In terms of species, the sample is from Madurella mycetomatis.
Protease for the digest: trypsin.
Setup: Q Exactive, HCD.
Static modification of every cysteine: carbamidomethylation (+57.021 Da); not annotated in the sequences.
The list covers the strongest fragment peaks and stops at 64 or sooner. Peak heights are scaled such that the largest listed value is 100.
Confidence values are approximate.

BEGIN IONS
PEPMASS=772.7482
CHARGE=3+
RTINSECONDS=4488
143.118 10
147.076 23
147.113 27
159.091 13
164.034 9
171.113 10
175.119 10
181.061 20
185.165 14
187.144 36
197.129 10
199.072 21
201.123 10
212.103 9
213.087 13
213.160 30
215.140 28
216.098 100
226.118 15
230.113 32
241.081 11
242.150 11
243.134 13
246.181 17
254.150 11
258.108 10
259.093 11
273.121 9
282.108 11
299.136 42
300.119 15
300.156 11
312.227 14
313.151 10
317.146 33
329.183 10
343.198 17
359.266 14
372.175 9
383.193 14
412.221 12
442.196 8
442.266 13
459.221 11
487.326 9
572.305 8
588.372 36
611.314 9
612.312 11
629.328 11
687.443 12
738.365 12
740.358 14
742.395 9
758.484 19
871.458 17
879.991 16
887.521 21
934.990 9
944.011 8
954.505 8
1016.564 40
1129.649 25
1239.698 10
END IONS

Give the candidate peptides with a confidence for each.
1. SQTLEGLSDKQIEEAVTQLVK 99%

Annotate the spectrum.
216.098: b2, 299.136: b3-H2O, 1016.564: y9, 588.372: y5, 187.144: int. TL-CO, 317.146: b3, 230.113: int. QT, 213.160: int. LV, 215.140: int. TL, 147.113: y1, 1129.649: y10, 887.521: y8, 199.072: b2-NH3, 758.484: y7, 343.198: int. QTL, 246.181: y2, 300.119: b3-NH3, 185.165: int. LV-CO, 359.266: y3, 243.134: int. LE, 442.266: int. VTQL, 687.443: y6, 412.221: b4-H2O, 259.093: int. EE, 241.081: int. EE-H2O, 459.221: int. SDKQ, 300.156: int. LEG, 242.150: int. QI, 329.183: int. VTQ, 143.118: int. GL-CO, 1239.698: y11-H2O, 171.113: int. GL, 201.123: int. LS, 197.129: int. TL-H2O, 487.326: y4, 212.103: int. QT-H2O, 372.175: int. IEE, 944.011: y17++

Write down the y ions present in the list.
y1, y2, y3, y4, y5, y6, y7, y8, y9, y10 and y17.

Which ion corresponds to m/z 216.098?
m/z 216.098 represents b2, namely the first 2 residues (SQ), charge 1+.

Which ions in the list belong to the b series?
b2 and b3.

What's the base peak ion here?
Peak m/z 216.098 -> b2: the first 2 residues (SQ), charge 1+.